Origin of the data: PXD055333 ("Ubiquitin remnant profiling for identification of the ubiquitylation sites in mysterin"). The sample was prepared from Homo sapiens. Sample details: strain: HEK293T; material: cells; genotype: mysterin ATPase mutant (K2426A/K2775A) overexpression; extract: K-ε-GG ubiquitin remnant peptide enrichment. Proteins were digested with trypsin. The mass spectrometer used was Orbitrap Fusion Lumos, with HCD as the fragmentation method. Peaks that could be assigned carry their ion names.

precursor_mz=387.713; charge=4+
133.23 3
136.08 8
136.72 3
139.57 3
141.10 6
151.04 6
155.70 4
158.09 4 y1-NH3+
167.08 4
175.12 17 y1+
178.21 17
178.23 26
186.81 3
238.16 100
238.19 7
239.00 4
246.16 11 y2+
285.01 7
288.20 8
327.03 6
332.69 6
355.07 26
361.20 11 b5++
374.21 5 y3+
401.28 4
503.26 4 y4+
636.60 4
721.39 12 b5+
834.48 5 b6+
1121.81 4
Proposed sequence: K[GG]IHIDLPNEQAR, probability 99%
Modified residues: a diglycine remnant of ubiquitin on K1; Chemical formula: C66H110N22O21; Calculated monoisotopic mass: 1546.8216 Da; Intensity explained: 21%; Bonds covered: 6 of 11; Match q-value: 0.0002; Organism: Homo sapiens; Residues whose order the peaks leave open: K1-D5, P7-N8